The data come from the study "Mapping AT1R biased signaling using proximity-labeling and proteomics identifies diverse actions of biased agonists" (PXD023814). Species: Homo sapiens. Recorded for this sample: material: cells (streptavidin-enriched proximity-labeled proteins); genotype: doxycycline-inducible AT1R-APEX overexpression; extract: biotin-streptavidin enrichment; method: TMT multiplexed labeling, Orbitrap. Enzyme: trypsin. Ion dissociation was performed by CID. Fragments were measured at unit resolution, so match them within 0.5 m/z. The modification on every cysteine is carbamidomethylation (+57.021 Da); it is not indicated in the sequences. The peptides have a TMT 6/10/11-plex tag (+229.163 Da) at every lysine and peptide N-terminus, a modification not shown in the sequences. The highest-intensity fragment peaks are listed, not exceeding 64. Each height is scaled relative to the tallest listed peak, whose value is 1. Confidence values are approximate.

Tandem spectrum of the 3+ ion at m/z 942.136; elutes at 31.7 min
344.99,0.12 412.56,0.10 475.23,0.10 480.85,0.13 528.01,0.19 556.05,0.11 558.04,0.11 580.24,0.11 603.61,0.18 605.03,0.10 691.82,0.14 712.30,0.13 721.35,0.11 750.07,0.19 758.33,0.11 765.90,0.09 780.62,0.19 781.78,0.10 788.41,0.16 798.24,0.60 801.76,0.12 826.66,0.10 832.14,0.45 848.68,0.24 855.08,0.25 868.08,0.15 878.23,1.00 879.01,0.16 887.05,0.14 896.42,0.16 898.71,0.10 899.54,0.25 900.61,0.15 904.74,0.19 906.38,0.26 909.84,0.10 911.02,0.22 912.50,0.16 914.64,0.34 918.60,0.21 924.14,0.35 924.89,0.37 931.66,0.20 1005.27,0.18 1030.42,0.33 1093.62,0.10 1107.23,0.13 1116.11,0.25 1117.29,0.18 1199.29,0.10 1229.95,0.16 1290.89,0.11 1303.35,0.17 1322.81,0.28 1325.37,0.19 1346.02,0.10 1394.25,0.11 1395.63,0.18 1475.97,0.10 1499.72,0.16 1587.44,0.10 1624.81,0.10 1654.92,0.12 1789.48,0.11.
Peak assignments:
b1 344.99
b13++ 750.07
y8 798.24
y17++ 855.08
y18++ 898.71
b16++ 906.38
b9 1116.11
b9 M+1 1117.29
y13 or b25++ 1325.37
Peptide matches:
- DQPDGSSLSPAQSPSQSQPPAASSLR [about even, 60%]
Neutral mass: 2823.386 Da